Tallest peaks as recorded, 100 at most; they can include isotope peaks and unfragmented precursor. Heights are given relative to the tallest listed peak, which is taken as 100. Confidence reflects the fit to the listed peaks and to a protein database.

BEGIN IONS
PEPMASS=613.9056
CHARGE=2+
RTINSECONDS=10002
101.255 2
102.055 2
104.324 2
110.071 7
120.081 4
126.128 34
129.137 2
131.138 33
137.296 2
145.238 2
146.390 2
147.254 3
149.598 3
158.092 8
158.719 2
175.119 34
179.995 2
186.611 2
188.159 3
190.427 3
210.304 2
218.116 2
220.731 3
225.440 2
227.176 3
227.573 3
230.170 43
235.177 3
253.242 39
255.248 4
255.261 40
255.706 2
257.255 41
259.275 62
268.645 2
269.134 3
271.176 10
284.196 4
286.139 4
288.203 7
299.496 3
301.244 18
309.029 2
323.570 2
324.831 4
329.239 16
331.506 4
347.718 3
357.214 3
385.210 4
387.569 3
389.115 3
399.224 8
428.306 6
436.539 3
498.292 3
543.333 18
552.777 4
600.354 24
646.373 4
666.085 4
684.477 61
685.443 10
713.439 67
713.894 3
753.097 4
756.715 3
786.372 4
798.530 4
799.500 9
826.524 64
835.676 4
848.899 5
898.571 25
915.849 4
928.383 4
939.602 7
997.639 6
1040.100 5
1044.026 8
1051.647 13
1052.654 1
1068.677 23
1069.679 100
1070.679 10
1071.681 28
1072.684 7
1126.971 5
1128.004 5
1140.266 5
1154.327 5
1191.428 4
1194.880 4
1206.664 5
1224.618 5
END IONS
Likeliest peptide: [TMT6plex]-VVDGLLILR
Match confidence: firm
Formula: C54[13C]4H104N13[15N]O14; Matched intensity: 48%; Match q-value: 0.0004; Protein's organism: Mytilus galloprovincialis
Assignments:
reporter ion: 126.128
reporter ion: 129.137
reporter ion: 131.138
y1-NH3: 158.092
y1: 175.119
intact tag: 230.170
y2-NH3: 271.176
int GLL: 284.196
int DGL: 286.139
y2: 288.203
a1: 301.244
b1: 329.239
int VDGL: 385.210
int DGLL: 399.224
b2: 428.306
b3: 543.333
b4: 600.354
y6: 684.477
a5: 685.443
b5: 713.439
a6: 798.530
y7: 799.500
b6: 826.524
y8: 898.571
b7: 939.602

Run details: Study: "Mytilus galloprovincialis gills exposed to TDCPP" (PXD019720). The analysed material came from Mytilus galloprovincialis. Gill proteins extracted in urea/thiourea/CHAPS, pooled (4 gills), acetone-precipitated, reduced, alkylated, trypsin-digested, TMT6plex-labelled, high-pH reversed-phase fractionated (8 fractions); nanoLC-MS/MS on an LTQ Orbitrap Elite. Conditions of this sample: run type: fraction series; material: gills; mixed conditions: control, solvent control (acetone) and TDCPP 10 µg/L at 7 and 28 days; extract: high pH reversed-phase peptide fraction; fraction: fraction 7. The protein sample was treated with trypsin for digestion. Spectra were acquired on LTQ Orbitrap Elite.